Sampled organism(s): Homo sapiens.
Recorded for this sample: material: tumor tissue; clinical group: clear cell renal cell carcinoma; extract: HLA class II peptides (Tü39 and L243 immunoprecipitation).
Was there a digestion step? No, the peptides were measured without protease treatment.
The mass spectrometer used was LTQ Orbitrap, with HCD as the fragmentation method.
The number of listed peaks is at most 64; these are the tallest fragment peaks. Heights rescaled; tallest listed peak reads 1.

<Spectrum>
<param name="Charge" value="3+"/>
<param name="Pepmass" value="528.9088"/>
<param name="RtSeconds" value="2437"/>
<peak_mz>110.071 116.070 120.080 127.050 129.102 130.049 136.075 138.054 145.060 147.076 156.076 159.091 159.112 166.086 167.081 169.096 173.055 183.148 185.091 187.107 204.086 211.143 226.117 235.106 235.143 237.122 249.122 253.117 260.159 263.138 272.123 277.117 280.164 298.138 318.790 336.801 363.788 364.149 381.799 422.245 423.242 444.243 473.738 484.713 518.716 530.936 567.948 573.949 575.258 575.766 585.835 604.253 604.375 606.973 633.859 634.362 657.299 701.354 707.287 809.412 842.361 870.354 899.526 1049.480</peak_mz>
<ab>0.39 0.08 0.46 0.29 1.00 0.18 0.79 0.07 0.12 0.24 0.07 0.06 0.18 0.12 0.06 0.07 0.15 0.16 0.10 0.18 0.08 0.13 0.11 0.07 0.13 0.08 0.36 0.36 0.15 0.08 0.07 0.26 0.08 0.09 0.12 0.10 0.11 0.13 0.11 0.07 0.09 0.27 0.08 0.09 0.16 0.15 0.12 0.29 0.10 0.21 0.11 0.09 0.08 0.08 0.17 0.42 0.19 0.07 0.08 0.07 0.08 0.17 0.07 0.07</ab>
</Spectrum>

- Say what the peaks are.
  y1 +Q = 147.08, y2 +L = 260.16, y4 +PS = 444.24, y7 +VEH = 809.41, y8^2+ +H = 473.74, y9 +C = 1049.48, y10^2+ +T = 575.77, y11^2+ +Y = 657.30, b2 +GD = 173.06, b3 +V = 272.12, y1-NH3 = 130.05, a2 = 145.06, Imm-H = 110.07, Imm-Y = 136.08

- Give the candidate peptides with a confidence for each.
  GDVYTCHVEHPSLQ (prob. 99%)

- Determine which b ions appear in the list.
  b2 and b3.